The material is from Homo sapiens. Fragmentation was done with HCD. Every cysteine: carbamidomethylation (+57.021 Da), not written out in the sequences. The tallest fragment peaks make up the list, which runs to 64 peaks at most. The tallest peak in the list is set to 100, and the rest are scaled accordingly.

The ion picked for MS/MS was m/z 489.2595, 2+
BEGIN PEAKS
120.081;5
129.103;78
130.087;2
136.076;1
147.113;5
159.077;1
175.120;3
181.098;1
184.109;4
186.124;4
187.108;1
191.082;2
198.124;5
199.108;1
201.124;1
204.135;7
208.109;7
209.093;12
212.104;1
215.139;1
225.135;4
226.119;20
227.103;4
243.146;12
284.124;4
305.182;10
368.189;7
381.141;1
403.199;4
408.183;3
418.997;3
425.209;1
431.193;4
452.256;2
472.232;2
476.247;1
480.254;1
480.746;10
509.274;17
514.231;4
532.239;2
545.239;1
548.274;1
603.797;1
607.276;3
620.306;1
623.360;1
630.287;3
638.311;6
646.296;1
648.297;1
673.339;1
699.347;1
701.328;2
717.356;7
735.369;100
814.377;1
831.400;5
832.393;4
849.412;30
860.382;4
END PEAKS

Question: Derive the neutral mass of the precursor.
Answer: 976.504 Da. Working: subtract the proton mass 1.00728 from the m/z, then multiply by 2.

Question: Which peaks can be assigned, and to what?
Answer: [(120.081, "F immonium"), (129.103, "y1-H2O"), (130.087, "y1-NH3"), (147.113, "y1"), (159.077, "internal-TG"), (184.109, "internal-NP-CO"), (186.124, "y2-H2O"), (187.108, "y2-NH3"), (199.108, "internal-PE-CO"), (204.135, "y2"), (209.093, "internal-PE-H2O"), (212.104, "internal-NP"), (225.135, "b2-H2O"), (226.119, "b2-NH3"), (227.103, "internal-PE"), (243.146, "b2"), (284.124, "internal-PEG"), (305.182, "y3"), (368.189, "y7(2+)"), (425.209, "y8(2+)"), (431.193, "internal-PEGF"), (452.256, "y4"), (480.254, "precursor-H2O(2+)"), (480.746, "precursor-NH3(2+)"), (509.274, "y5"), (532.239, "internal-PEGFT"), (620.306, "y6-H2O"), (638.311, "y6"), (673.339, "b6"), (717.356, "y7-H2O"), (735.369, "y7"), (814.377, "b8-NH3"), (831.400, "b8"), (832.393, "y8-NH3"), (849.412, "y8")]

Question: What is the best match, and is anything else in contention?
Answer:
1. KNPEGFTGK (0.99)